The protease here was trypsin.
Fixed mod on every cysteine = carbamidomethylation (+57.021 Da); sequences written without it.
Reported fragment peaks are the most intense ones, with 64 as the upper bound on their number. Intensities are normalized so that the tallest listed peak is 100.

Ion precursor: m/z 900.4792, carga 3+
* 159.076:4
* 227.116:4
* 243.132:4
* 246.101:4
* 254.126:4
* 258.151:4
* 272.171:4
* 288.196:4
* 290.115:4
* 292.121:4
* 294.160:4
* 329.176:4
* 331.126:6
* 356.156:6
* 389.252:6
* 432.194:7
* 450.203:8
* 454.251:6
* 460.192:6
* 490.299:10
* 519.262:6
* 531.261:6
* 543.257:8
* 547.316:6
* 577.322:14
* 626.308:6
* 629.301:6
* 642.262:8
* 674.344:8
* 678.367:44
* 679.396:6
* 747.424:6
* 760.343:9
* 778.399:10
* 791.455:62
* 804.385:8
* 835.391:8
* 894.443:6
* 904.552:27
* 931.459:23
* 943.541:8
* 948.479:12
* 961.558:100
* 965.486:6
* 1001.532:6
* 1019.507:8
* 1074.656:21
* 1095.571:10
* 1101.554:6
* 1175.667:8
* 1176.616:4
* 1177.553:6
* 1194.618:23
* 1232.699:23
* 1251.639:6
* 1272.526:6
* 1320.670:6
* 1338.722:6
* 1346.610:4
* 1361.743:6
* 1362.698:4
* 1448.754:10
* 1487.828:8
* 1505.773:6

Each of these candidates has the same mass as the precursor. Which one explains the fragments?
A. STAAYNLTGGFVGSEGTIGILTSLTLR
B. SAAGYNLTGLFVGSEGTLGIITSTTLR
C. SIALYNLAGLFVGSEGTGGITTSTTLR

Result: B, SAAGYNLTGLFVGSEGTLGIITSTTLR. Count of matched b and y ions: 1 for A, 16 for B and 4 for C.

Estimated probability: 0.99
Explained peaks: {"389.252": "y3 +TLR", "490.299": "y4 +T", "577.322": "y5 +S", "678.367": "y6 +T", "791.455": "y7 +I", "904.552": "y8 +I", "961.558": "y9 +G", "1074.656": "y10 +L", "1232.699": "y12 +GT", "1361.743": "y13 +E", "159.076": "b2 +SA", "450.203": "b5 +AGY", "835.391": "b9", "948.479": "b10 +L", "1194.618": "b12 +FV", "1251.639": "b13 +G", "943.541": "y9-H2O", "1487.828": "y15-H2O", "432.194": "b5-H2O", "931.459": "b10-NH3", "1176.616": "b12-H2O", "1320.670": "b14-H2O", "331.126": "int. GSEG"}